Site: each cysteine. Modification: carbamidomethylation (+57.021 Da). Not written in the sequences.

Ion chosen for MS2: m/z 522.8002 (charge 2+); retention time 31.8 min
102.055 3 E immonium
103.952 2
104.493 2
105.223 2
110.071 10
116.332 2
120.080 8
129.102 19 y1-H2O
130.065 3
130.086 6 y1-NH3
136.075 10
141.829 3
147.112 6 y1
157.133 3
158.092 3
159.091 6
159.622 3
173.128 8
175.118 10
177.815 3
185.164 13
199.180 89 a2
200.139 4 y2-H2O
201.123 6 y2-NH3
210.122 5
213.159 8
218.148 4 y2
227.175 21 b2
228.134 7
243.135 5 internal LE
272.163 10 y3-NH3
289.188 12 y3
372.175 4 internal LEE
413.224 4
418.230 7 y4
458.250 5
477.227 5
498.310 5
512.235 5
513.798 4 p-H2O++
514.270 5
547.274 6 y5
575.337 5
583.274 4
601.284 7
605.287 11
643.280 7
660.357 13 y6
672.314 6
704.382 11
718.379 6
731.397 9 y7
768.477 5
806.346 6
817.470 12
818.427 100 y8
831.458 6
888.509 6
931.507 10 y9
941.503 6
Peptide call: LISALEEAAK, firm, 99%
Chemical formula: C46H81N11O16
Bond coverage: 9 of 9
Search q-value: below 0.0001
Species: Saccharomyces cerevisiae
Residues whose order the peaks leave open: none

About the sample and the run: The sample analysed here came from Saccharomyces cerevisiae. Sample conditions: method: Orbitrap Fusion Lumos, C-terminal FLAG tag dataset. The digesting enzyme was trypsin.